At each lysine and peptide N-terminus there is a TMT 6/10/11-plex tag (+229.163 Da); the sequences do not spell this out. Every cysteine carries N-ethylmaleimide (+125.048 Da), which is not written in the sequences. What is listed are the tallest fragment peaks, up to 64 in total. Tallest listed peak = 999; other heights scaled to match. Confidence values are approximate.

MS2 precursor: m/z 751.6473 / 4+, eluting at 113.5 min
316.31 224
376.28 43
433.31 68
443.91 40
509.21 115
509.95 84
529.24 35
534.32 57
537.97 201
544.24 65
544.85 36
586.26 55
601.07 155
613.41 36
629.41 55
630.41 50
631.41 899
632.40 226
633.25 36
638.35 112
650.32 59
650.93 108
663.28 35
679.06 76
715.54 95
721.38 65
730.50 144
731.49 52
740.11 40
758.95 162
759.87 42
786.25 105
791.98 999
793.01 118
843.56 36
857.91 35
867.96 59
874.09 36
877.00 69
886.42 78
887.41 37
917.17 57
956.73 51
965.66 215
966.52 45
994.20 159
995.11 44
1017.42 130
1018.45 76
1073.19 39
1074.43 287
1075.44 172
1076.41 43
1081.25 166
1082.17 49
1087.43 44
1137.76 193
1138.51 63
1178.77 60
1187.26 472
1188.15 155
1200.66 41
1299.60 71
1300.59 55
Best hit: GQGNWNMGPPGGLQEFNFIVPTGK (probable, 90%)
Chemical formula: C131[13C]8H209N33[15N]2O37S
Monoisotopic mass: 3002.5478 Da
Bond coverage: 12 of 23
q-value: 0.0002
Source protein: Far upstream element-binding protein 1 (Fubp1, Q91WJ8)
Location: 360-383
Neutral mass: 3002.560 Da
Stretches of unproven order: G1-N4, W5-N6, P10-E15, F16-F18
What each peak is:
y4^2: 316.31
y1: 376.28
y2: 433.31
b7^2: 509.21
y3: 534.32
b8^2: 537.97
b4: 586.26
y4-H2O: 613.41
y4: 631.41
y4 isotope: 632.40
y5: 730.50
y5 isotope: 731.49
y6: 843.56
b15^2: 877.00
b6: 886.42
b6 isotope: 887.41
y15^2: 917.17
y16^2: 965.66
y17^2: 994.20
b7: 1017.42
b7 isotope: 1018.45
b8: 1074.43
b8 isotope: 1075.44
b18^2: 1081.25
b19^2: 1137.76
b20^2: 1187.26

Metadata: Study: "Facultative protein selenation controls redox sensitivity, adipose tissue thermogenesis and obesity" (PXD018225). Source organism: Mus musculus. The study developed a mass spectrometric method to detect selenium incorporated into proteins in place of sulfur, focusing on thermogenic adipose tissue in mice. It examined facultative selenocysteine incorporation at cysteine sites such as UCP1 C253 and the effect of dietary selenium supplementation. Digest: trypsin. The peptide ions were fragmented by CID; the mass spectrometer was LTQ Orbitrap Velos. Fragment tolerance: 0.5 m/z.